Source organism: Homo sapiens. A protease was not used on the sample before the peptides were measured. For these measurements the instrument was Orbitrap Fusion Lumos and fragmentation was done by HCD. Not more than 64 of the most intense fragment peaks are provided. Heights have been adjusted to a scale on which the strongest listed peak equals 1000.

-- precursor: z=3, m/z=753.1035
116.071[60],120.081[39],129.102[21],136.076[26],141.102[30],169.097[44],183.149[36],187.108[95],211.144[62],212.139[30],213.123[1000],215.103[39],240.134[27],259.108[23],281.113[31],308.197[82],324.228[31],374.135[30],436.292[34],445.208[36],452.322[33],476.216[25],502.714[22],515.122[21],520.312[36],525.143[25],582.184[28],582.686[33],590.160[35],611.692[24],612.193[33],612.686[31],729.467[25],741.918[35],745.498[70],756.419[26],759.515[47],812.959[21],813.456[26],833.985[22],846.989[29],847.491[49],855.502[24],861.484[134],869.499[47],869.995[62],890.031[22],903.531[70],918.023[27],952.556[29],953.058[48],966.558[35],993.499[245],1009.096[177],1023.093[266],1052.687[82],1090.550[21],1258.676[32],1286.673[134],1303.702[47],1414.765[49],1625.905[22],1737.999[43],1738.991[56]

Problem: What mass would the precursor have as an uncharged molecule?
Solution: 2256.289 Da, found by subtracting 1.00728 from the m/z and multiplying the difference by 3.

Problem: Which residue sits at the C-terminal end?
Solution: Proline [P].

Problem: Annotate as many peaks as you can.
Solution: y1 116.071 | y2 213.123 | y5 520.312 | b2 169.097 | b3 240.134 | b9 993.499 | b10 1090.550 | b12 1286.673 | b13 1414.765 | b14++ 756.419 | b15++ 812.959 | b16 1737.999 | b16++ 869.499 | b17++ 918.023 | b18++ 966.558 | b19++ 1023.093 | y3-H2O 308.197 | y17-NH3++ 952.556 | a2 141.102 | a3 212.139 | a12 1258.676 | int PL-CO 183.149 | int PL 211.144 | int PLL 324.228 | int KPLL 452.322 | b15++ isotope 813.456 | b16++ isotope 869.995 | y17-NH3++ isotope 953.058 | b16 isotope 1738.991

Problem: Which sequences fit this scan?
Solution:
1) APAPEERIEPPVKPLLPPLPP (prob. 0.99)

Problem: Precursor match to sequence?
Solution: The m/z should be 753.1033 in theory, so the error is +0.2 ppm.